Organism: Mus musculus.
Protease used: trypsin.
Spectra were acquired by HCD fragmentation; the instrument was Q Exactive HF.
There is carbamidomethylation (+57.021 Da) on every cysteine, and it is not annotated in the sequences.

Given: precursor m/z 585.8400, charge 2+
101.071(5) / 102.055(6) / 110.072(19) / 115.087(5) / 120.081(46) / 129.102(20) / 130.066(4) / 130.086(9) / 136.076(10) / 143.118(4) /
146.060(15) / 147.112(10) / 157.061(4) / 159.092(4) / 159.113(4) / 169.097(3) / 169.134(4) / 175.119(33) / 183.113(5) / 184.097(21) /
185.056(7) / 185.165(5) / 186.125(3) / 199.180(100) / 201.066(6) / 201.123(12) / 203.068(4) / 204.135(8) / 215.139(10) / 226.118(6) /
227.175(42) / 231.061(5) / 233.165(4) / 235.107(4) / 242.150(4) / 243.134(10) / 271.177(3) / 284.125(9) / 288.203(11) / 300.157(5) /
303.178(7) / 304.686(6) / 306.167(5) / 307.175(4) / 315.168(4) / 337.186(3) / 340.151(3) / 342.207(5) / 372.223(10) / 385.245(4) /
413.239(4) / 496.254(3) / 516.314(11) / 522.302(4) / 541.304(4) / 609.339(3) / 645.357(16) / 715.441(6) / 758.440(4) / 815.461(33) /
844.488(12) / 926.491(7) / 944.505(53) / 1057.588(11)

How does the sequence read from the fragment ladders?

Precursor (2+) at m/z 585.8400: neutral mass 1169.665 Da.

y ions: C-terminus first, starting mass water plus a proton (19.018):
y1 175.119: +156.101 = R
y2 288.203: +113.084 = L/I
y? 516.314: +228.111 = a gap (could be D + L/I, or E + V, or M + P, in either order)
y? 645.357: +129.043 = E
y? 758.440: +113.083 = L/I
y? 815.461: +57.021 = G
y? 944.505: +129.044 = E
y? 1057.588: +113.083 = L/I
MH+ exceeds the last y ion by 113.08, corresponding to L/I

Take a proton (1.007) as the start and read the b series from the N-terminus:
b2 227.175: +226.168 = a gap consistent with L/I + L/I
b? 413.239: +186.064 = a gap (could be W, or A + D, or E + G, in either order)

Result: LLEGLE<228.111>LR, incomplete where a mass is shown. Read L as L or I.

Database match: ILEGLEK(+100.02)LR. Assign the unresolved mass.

- K(+100.02): calculated 228.111, observed 228.111
Calculated mass 1169.666 Da; observed 1169.665 Da.

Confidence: almost certain
Identified fragments: E immonium = 102.055 | y1 = 175.119 | a2 = 199.180 | int(LE-28) = 215.139 | b2 = 227.175 | int(LE) = 243.134 | y2-17 = 271.177 | y2 = 288.203 | int(LEG) = 300.157 | a4 = 385.245 | b4 = 413.239 | y3 = 516.314 | y4 = 645.357 | y5 = 758.440 | y6 = 815.461 | y7-18 = 926.491 | y7 = 944.505 | y8 = 1057.588